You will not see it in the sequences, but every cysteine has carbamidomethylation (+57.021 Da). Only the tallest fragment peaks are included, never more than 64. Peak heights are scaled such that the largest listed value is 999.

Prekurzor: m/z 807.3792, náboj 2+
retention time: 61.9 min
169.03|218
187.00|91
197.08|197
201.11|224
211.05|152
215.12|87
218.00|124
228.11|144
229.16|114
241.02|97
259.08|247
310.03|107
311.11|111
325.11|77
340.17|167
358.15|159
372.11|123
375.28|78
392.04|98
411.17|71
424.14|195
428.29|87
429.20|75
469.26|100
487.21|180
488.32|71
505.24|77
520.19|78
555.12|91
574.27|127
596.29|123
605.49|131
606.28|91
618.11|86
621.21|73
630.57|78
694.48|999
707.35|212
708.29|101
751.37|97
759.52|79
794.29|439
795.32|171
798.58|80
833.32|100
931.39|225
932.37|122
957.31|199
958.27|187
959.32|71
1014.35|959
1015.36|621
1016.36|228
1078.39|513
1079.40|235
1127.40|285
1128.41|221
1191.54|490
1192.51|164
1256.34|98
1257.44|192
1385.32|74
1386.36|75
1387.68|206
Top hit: EVEELGYSTTLCGR (0.99)
Molecular formula: C67H108N18O26S
Intensity explained: 40%
Bonds covered: 9 of 13
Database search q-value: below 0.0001
Source protein: DNA polymerase I (polA, D6GPI6)
Species: Filifactor alocis
Precursor neutral mass: 1612.744 Da
Peak identities: 1014.35 (y9) | 1015.36 (y9+i) | 794.29 (y7) | 1127.40 (y10) | 201.11 (a2) | 1128.41 (y10+i) | 707.35 (y6) | 957.31 (y8) | 487.21 (b4 or y4-H2O) | 795.32 (y7+i) | 340.17 (b3-H2O) | 358.15 (b3) | 211.05 (b2-H2O) | 708.29 (y6+i) | 469.26 (b4-H2O) | 1256.34 (y11) | 392.04 (y3) | 798.58 (prec-H2O^2) | 505.24 (y4) | 1386.36 (y12+i) | 1385.32 (y12)

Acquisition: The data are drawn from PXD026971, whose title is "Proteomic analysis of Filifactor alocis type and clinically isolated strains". Sample from Filifactor alocis. Sample details: material: cells; medium: fastidious anaerobe agar; time: 3 days; extract: tryptic digest (PreOmics iST). Proteolytic enzyme: trypsin. Fragmentation: HCD; instrument: Orbitrap Fusion. Fragment tolerance: 0.5 m/z.